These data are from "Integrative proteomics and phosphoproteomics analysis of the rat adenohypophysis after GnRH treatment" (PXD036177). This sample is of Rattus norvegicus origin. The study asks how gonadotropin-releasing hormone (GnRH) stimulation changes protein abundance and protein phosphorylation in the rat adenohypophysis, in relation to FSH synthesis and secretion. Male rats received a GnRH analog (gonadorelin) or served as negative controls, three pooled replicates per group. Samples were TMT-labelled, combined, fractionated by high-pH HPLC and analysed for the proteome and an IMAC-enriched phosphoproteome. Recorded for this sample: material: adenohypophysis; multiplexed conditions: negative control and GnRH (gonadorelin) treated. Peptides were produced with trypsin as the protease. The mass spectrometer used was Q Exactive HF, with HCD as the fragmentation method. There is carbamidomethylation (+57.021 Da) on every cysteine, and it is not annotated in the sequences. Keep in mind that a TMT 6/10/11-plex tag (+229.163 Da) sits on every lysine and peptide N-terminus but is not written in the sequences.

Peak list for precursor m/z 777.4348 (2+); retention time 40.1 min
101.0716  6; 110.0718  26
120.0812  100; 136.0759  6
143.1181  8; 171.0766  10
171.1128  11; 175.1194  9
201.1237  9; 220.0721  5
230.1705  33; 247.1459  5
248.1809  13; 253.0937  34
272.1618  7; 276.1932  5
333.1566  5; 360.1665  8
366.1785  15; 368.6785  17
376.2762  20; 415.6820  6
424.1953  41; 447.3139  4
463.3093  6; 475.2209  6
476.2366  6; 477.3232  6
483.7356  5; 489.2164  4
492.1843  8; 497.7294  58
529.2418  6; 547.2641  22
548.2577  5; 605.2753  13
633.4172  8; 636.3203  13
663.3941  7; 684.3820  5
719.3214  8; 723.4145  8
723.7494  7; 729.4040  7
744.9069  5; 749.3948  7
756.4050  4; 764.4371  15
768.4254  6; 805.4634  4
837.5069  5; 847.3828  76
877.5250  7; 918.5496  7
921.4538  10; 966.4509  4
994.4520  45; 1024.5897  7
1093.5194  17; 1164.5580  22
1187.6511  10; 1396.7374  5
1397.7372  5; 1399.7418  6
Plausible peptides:
- GSFDIGDAVSK, very high, 99%
Chemical formula: C63[13C]8H114N14[15N]2O22 | Monoisotopic mass: 1552.8503 Da | Precursor mass error: +3.1 ppm | Intensity explained: 24% | Backbone bonds with an ion: 5 of 10 | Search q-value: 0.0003 | Source protein: Complement component 4, gene 2 (C4b, A0A9K3Y872) | Position in protein: 914-924 | Species: Rattus norvegicus
Fragment ions: 120.0812 [F immonium]; 230.1705 [whole tag]; 376.2762 [y1]; 463.3093 [y2]; 633.4172 [y4]; 636.3203 [b4]; 768.4254 [prec-H2O^2+]; 805.4634 [y6]; 918.5496 [y7]; 921.4538 [b7]